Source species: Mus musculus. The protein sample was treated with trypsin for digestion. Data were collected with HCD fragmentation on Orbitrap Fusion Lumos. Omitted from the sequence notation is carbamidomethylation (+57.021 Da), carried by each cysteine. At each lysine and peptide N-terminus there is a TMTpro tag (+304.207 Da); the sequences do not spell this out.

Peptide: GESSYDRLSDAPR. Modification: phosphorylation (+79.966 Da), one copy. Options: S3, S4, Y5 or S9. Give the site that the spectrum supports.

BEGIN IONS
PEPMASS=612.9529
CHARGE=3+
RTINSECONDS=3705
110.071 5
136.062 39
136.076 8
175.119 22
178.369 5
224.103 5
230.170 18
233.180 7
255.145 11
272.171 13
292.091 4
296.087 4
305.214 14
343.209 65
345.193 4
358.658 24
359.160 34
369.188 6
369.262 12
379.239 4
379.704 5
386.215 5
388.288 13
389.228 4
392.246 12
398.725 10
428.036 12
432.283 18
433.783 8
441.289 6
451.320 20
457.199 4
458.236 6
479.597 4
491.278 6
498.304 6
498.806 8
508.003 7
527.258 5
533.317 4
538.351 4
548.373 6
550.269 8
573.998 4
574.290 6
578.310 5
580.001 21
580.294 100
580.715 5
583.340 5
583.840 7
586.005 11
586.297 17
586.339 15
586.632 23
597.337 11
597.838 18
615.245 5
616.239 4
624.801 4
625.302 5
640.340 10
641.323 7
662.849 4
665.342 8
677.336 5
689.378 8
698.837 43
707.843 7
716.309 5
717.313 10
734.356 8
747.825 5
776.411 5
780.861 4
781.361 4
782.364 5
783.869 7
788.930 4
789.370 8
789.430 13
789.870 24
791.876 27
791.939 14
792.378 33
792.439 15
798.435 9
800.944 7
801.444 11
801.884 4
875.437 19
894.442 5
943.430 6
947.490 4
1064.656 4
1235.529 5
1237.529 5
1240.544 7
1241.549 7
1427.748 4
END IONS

The site of modification is S9; the peptide is GESSYDRLS[Phospho]DAPR. S9 fits b7++ at 550.269 and b6 at 943.430; the alternative, Y5, fails to. The assignment to S9 agrees with b7++ at 550.269, b4 at 665.342 and b6 at 943.430, while the assignment to S4 does not. b7++ at 550.269, b4 at 665.342 and b6 at 943.430 will fit S9 but will not fit S3.

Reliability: high
Peak labels: {"136.076": "immonium Y", "175.119": "y1", "255.145": "y2-NH3", "272.171": "y2", "305.214": "whole tag", "343.209": "y3", "398.725": "y7-H3PO4++", "458.236": "y4", "491.278": "b2", "527.258": "y5-H3PO4", "550.269": "b7++", "578.310": "b3", "580.294": "precursor-H3PO4+++", "624.801": "y11-H3PO4++", "625.302": "y11-H3PO4++ iso1", "640.340": "y6-H3PO4", "641.323": "b9-H3PO4++", "665.342": "b4", "698.837": "b10-H3PO4++", "734.356": "b11-H3PO4++", "747.825": "b10++", "943.430": "b6"}